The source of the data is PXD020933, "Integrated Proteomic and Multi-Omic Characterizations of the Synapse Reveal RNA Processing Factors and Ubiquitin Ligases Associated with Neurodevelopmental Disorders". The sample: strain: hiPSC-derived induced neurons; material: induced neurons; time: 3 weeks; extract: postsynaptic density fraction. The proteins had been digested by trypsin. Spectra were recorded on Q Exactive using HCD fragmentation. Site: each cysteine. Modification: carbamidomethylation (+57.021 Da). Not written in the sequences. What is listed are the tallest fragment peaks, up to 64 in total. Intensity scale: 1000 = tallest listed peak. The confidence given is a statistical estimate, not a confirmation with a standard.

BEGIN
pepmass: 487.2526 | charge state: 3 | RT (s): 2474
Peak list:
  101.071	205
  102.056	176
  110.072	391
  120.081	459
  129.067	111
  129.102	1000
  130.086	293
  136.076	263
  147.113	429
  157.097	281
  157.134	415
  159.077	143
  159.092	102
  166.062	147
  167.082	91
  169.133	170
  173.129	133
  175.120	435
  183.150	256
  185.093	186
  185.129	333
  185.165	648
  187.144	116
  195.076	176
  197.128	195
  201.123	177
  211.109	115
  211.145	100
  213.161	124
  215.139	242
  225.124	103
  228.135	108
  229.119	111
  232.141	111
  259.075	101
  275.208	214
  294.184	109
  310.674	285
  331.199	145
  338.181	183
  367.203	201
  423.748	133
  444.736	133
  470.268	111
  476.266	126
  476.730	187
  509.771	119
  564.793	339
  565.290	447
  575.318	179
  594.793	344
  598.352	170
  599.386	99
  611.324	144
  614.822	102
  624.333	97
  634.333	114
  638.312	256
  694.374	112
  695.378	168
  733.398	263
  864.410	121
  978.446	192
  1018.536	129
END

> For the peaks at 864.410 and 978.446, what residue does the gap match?
The gap equals 114.036 and corresponds to asparagine (N), which has a residue mass of 114.043.

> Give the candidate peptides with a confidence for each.
LASPLNCGAWDKK
Conf.: 0.99

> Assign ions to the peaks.
129.10,y1-18
130.09,y1-17
147.11,y1
157.13,a2
159.09,imm W
185.13,b2
275.21,y2
594.79,y10(2+)
638.31,y11(2+)
864.41,y7
978.45,y8